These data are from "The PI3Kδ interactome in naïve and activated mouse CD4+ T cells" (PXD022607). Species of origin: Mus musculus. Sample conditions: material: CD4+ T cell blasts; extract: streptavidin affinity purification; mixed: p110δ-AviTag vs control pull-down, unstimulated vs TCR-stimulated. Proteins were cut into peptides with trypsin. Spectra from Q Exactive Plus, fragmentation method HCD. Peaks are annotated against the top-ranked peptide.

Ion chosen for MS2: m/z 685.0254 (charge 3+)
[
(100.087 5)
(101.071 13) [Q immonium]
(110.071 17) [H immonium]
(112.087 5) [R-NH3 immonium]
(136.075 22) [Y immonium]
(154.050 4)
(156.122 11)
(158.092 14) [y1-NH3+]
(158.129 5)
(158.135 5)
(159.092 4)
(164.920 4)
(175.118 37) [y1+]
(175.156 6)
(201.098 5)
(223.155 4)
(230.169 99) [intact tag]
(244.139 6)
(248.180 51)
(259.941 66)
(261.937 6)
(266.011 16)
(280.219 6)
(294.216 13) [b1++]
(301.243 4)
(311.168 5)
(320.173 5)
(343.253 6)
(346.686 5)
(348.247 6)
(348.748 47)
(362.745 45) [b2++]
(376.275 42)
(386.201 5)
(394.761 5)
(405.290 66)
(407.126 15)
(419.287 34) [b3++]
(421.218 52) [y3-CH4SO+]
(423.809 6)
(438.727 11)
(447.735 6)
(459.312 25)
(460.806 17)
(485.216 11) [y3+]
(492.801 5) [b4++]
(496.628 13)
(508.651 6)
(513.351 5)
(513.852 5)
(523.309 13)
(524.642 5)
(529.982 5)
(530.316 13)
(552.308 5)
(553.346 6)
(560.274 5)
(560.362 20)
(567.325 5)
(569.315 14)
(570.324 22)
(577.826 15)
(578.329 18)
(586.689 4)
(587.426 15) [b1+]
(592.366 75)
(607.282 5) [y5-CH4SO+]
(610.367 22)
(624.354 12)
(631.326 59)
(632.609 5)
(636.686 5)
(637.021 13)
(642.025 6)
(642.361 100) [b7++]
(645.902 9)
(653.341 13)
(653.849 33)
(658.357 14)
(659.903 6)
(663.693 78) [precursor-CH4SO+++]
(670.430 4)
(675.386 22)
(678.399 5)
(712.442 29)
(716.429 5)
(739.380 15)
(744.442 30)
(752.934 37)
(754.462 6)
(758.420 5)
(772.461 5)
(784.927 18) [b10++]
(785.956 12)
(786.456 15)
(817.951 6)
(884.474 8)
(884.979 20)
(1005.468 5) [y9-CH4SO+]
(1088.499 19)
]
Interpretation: (tmt)-K(tmt)HIM(ox)GQNVADYM(ox)R
Probability: 0.95
Mods: a TMT 6/10/11-plex tag on the N-terminus, a TMT 6/10/11-plex tag on K1, oxidation on M4 and oxidation on M12
Elemental formula: C82[13C]8H147N23[15N]2O25S2
Monoisotopic mass: 2052.0650 Da
Precursor mass error: -5.2 ppm
Share of listed intensity explained: 33%
Bond coverage: 7 of 12
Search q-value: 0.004
Order not fixed by the main ion series: G5-N7, V8-D10, Y11-M12